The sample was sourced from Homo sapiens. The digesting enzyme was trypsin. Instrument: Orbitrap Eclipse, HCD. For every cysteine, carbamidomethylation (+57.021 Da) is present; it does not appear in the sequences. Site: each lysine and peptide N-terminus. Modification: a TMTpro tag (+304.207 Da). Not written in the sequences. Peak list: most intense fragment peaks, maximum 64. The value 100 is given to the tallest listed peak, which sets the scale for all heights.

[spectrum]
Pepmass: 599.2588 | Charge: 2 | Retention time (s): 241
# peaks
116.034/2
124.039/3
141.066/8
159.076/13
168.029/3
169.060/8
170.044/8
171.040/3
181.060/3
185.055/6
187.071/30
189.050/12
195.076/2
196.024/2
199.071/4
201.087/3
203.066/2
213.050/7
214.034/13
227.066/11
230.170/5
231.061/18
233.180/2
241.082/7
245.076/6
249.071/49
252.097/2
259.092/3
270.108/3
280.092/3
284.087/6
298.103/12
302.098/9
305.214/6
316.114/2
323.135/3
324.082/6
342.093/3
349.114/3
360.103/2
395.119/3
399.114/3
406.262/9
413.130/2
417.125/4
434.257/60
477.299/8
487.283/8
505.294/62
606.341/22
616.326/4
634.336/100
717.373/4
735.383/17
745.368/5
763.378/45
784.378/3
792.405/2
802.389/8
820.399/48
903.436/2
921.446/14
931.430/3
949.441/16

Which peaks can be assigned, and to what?
y2 249.071
b1 434.257
b2 505.294
b3 634.336
b4 763.378
b5 820.399
b6 949.441
y1-H2O 116.034
y2-H2O 231.061
y3-H2O 360.103
y4-H2O 417.125
b2-H2O 487.283
b3-H2O 616.326
b4-H2O 745.368
b5-H2O 802.389
b6-H2O 931.430
a1 406.262
a2 477.299
a3 606.341
a4 735.383
a5 792.405
a6 921.446
EG-CO internal 159.076
EG-H2O internal 169.060
EG internal 187.071
AE internal 201.087
ED-H2O internal 227.066
EE-H2O internal 241.082
ED internal 245.076
EE internal 259.092
GED-H2O internal 284.087
EEG-H2O internal 298.103
GED internal 302.098
EEG internal 316.114
cleaved tag 305.214

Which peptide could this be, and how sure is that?
EAEEGEDD - 0.99

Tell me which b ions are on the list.
b1, b2, b3, b4, b5 and b6.

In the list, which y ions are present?
y2.